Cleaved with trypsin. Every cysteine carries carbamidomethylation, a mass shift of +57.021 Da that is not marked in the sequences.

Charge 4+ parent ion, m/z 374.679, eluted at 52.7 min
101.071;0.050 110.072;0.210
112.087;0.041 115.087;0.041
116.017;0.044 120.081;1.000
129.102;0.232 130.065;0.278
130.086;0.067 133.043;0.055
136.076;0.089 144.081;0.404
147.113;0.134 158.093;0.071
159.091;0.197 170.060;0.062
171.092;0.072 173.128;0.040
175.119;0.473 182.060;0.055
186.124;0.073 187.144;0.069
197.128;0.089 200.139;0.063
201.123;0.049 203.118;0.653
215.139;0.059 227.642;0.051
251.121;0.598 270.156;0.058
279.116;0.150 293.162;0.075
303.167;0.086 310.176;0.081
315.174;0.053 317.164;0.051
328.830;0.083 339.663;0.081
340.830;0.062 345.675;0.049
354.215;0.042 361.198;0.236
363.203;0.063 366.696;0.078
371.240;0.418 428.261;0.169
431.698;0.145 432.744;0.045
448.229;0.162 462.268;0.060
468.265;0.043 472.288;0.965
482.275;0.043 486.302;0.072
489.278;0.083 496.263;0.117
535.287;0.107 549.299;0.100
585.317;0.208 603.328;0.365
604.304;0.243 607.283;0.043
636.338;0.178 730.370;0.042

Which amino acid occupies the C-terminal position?
The residue is arginine (R).

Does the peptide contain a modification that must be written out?
No modification to report.

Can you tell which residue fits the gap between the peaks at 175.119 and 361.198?
A difference of 186.079 is observed; it matches tryptophan (W), residue mass 186.079.

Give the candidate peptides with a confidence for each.
RPGGQHGGDWSWR
Estimated probability: 99%

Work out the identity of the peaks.
175.12,y_1
361.20,y_2
448.23,y_3
496.26,b_5
317.16,b_6 2+
345.68,b_7 2+
431.70,b_9 2+
158.09,y_1-NH3
468.27,a_5
101.07,immonium Q
110.07,immonium H
112.09,immonium R-NH3
159.09,immonium W

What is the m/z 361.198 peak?
What appears at m/z 361.198 is y_2, namely the last 2 residues (WR), charge 1+.

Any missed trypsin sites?
Missed cleavages: none.

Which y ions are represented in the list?
y1, y2 and y3.